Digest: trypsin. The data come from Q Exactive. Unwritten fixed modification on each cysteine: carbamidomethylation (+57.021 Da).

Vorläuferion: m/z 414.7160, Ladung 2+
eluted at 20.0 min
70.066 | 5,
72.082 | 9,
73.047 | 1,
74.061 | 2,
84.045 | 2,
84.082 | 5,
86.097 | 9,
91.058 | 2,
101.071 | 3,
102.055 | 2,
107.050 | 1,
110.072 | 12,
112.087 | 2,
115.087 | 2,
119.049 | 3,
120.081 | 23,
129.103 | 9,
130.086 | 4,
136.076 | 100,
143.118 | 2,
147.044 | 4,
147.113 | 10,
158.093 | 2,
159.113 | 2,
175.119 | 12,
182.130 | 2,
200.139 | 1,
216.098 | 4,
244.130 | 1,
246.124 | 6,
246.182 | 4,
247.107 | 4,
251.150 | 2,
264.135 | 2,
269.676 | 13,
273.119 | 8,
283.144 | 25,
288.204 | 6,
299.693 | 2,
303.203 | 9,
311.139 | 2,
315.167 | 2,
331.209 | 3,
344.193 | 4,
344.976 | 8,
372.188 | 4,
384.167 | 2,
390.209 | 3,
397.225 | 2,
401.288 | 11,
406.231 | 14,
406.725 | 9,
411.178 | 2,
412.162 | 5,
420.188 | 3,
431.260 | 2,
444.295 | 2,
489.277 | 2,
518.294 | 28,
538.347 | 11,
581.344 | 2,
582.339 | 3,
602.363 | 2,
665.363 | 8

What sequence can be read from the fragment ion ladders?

A neutral mass of 827.417 Da follows from the precursor at m/z 414.7160 with charge 2+.

With water plus a proton (19.018) as the starting point, the y ladder from the C-terminus reads:
y1 147.113: +128.095 = K
y2 246.182: +99.069 = V
y3 303.203: +57.021 = G
y4 431.260: +128.057 = Q
y5 518.294: +87.034 = S
y6 665.363: +147.069 = F
Final y -> MH+: 163.06 = Y

We match the spectrum to YFSQGVK, calculated mass 827.418 Da.

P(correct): 0.99
Ion assignments: immonium V = 72.082; immonium Q-NH3 = 84.045; immonium K-NH3 = 84.082; immonium Q = 101.071; immonium F = 120.081; y1-H2O = 129.103; y1-NH3 = 130.086; immonium Y = 136.076; y1 = 147.113; internal SQ = 216.098; y2 = 246.182; internal SQG = 273.119; a2 = 283.144; y3 = 303.203; b2 = 311.139; internal SQGV = 372.188; internal FSQG = 420.188; y4 = 431.260; y5 = 518.294; y6 = 665.363